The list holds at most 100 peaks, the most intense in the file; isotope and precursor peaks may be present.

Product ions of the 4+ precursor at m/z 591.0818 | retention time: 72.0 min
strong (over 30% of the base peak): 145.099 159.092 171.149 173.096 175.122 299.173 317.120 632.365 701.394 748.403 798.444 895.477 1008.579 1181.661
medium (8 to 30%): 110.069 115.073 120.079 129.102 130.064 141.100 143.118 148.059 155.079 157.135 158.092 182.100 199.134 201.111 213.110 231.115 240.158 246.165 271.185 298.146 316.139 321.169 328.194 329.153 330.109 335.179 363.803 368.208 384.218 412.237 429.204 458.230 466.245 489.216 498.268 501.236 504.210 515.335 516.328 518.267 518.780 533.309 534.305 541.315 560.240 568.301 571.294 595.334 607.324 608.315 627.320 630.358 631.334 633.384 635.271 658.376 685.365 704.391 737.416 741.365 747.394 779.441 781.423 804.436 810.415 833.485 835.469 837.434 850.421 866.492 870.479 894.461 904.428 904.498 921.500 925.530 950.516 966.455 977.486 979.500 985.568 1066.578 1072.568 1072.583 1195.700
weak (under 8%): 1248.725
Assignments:
175.122: y1
515.335: y4
630.358: y5
701.394: y6
798.444: y7
299.173: b3
866.492: b17^2+
158.092: y1-NH3
781.423: y7-NH3
1072.583: y20-H2O^2+
979.500: b9-NH3
518.267: b10-H2O^2+
568.301: b11-NH3^2+
110.069: imm(H)
120.079: imm(F)
Possible sequences:
1. QAVLDGFKHGVILNAPADNIIR (0.90)
Monoisotopic mass: 2360.2965 Da
Precursor error: +0.7 ppm
Bonds covered: 6 of 21
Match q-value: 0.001
Residues the ladder does not order: Q1-V3, L4-A15, N19-I21

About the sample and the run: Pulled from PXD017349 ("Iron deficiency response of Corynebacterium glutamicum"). This one is from Corynebacterium glutamicum ATCC 13032. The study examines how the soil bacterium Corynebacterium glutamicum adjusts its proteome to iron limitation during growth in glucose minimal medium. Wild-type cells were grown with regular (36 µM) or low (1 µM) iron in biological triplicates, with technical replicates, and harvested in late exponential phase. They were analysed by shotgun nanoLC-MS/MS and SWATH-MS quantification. Cleaved with trypsin. For these measurements the instrument was TripleTOF 6600.